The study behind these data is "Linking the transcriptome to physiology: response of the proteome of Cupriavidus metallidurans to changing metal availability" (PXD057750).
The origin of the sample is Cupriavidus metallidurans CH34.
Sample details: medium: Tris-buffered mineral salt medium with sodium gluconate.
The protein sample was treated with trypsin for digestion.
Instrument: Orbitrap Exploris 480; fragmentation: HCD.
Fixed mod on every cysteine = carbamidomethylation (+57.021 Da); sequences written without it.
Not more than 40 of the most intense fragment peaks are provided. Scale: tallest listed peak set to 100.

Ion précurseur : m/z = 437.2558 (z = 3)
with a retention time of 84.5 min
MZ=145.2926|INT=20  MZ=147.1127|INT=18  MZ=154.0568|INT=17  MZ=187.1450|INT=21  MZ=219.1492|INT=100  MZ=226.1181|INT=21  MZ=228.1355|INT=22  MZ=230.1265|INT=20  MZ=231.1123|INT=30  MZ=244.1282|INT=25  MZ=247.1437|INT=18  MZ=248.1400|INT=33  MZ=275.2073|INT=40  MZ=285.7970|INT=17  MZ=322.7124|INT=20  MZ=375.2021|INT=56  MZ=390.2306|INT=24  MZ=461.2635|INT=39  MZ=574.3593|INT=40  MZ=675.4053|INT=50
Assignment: FVQFITLADKK
Chance of being right: 99%
Modified residues: none; Theoretical neutral mass: 1308.7442 Da; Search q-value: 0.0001; Source protein: Protein-methionine-sulfoxide reductase catalytic subunit MsrP (yedY, Q1LI76); Protein positions: 176-186; Neutral mass: 1308.746 Da; Order taken from the database: F1-V2, F4-I5
Peak assignments:
| m/z | ion |
|---|---|
| 147.1127 | y1 |
| 219.1492 | a2 |
| 228.1355 | VQ internal |
| 244.1282 | DK internal |
| 247.1437 | b2 |
| 275.2073 | y2 |
| 375.2021 | b3 |
| 390.2306 | y3 |
| 461.2635 | y4 |
| 574.3593 | y5 |
| 675.4053 | y6 |